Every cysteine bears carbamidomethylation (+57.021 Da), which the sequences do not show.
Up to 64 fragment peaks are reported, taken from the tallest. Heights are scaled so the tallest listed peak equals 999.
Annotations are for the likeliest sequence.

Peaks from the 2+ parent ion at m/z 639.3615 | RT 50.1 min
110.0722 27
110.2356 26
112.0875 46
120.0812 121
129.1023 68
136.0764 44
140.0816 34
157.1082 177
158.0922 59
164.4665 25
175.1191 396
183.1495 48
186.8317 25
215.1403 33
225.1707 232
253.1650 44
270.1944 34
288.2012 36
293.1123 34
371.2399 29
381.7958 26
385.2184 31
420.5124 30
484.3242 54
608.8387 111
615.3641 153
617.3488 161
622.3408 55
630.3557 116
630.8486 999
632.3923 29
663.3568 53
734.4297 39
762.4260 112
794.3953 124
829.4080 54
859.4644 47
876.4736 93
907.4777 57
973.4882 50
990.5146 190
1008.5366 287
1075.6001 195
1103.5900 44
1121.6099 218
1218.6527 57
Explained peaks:
immonium R-NH3: 112.0875
immonium F: 120.0812
y1-H2O: 157.1082
y1-NH3: 158.0922
y1: 175.1191
internal IT: 215.1403
b2-NH3: 253.1650
b2: 270.1944
y2: 288.2012
b3: 371.2399
y3-NH3: 385.2184
b4: 484.3242
b5: 615.3641
precursor-H2O^2: 630.3557
precursor-NH3^2: 630.8486
y5: 663.3568
b6: 762.4260
y6: 794.3953
b7: 876.4736
y7: 907.4777
b8-NH3: 973.4882
b8: 990.5146
y8: 1008.5366
a9: 1075.6001
b9: 1103.5900
y9: 1121.6099
Interpretation: RITLMFNNLR (confident, 99%)
Backbone bonds with an ion: 9 of 9 | From protein: Cubilin (CUBN, O60494)

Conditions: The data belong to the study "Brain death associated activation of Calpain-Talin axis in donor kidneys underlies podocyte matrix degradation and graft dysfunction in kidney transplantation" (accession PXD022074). Derived from Homo sapiens. Recorded for this sample: run type: fraction series; material: kidney cortex biopsy, pooled; fraction: gel slice 03. Protein cleavage by trypsin. Instrument: Q Exactive HF.